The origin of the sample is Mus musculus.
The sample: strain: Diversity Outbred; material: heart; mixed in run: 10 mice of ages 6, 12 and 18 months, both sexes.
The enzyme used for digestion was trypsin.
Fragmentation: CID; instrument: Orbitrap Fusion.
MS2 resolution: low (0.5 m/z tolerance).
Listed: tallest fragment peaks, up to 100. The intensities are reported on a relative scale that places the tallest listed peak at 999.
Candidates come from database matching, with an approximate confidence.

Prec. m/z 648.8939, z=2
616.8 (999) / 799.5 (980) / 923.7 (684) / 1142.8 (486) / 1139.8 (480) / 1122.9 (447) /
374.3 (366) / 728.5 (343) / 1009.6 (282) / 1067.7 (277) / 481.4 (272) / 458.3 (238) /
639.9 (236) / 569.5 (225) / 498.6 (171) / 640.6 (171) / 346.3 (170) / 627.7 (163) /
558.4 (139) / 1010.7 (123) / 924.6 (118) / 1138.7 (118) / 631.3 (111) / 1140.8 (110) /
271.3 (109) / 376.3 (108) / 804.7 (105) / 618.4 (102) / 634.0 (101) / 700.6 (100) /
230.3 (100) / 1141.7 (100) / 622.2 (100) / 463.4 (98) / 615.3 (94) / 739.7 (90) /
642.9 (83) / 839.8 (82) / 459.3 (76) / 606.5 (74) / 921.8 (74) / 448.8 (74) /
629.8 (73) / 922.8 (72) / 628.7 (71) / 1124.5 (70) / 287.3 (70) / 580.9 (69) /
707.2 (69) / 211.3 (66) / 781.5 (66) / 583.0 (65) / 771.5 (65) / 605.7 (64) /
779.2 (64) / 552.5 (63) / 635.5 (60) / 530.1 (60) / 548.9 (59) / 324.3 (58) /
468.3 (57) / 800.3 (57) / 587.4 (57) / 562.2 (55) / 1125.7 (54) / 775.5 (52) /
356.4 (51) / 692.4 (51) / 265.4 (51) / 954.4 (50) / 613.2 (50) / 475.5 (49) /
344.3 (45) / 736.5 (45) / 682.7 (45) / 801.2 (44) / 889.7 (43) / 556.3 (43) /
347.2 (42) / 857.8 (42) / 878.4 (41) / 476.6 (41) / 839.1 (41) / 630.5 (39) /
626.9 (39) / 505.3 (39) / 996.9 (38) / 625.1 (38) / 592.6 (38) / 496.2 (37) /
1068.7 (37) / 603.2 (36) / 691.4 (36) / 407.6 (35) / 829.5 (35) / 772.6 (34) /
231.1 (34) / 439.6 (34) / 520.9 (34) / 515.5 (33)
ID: [+229.1629]-GSPSGLAPILR
Reliability: near certain, 99%
Mods: a TMT 6/10/11-plex tag on the N-terminus
Chemical formula: C55[13C]4H102N15[15N]O16
Intensity explained: 42%
Cleavages seen: 8 of 10
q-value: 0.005
Protein match: Anion exchange protein 3 (Slc4a3, P16283)
Measured neutral mass: 1295.773 Da
Annotated peaks:
271.3	y2-NH3
287.3	b1
346.3	a2
356.4	b2-H2O
374.3	b2
481.4	y4-NH3
498.6	y4
552.5	y5-NH3
558.4	b4
569.5	y5
615.3	b5
639.9	p-H2O++
700.6	a6
728.5	b6
739.7	y7
771.5	a7
781.5	b7-H2O
799.5	b7
800.3	b7 iso1
923.7	y9
924.6	y9 iso1
1009.6	b9
1122.9	b10